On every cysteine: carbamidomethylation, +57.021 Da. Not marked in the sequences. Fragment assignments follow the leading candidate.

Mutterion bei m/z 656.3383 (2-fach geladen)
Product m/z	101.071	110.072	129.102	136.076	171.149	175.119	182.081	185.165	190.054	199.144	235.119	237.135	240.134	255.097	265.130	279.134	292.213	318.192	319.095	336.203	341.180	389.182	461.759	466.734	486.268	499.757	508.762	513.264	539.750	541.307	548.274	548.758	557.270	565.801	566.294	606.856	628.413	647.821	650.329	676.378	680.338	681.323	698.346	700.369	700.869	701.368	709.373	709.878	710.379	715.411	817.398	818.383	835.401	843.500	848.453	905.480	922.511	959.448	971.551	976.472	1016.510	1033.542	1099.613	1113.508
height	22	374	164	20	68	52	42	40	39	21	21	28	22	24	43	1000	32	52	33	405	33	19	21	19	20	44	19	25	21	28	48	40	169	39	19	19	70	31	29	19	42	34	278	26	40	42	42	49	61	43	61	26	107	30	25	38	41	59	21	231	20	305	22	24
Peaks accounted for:
- immonium Q, 101.071
- immonium H, 110.072
- immonium Y, 136.076
- a2+, 171.149
- y1+, 182.081
- b2+, 199.144
- HP internal, 235.119
- VH internal, 237.135
- y2+, 279.134
- b3-H2O+, 318.192
- b3+, 336.203
- PDK internal, 341.180
- y3-H2O+, 389.182
- b10-NH3++, 508.762
- PDKAT internal, 513.264
- y10-NH3++, 548.758
- y10++, 557.270
- b11++, 565.801
- parent-NH3++, 647.821
- b6+, 676.378
- b9+, 905.480
- y9-NH3+, 959.448
- y9+, 976.472
- b10-NH3+, 1016.510
- b10+, 1033.542
Sequence: VVHPDKATGQPY
Confidence: 99%
Modifications: none
Formula: C59H90N16O18
Calculated monoisotopic mass: 1310.6619 Da
Share of listed intensity explained: 63%
Cleavages seen: 6 of 11
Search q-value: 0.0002
Source protein: Auxilin (DNAJC6, O75061)
Location: 875-886
Order taken from the database: P4-K6, A7-G9

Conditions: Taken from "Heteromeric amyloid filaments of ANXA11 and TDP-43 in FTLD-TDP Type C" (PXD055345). organism=Homo sapiens. Recorded for this sample: material: prefrontal cortex, sarkosyl-insoluble filament extract; clinical group: FTLD-TDP type C; extract: sarkosyl-insoluble, chymotrypsin digest; fraction: 2. The protease here was chymotrypsin. Recorded with HCD fragmentation (instrument: Q Exactive Plus).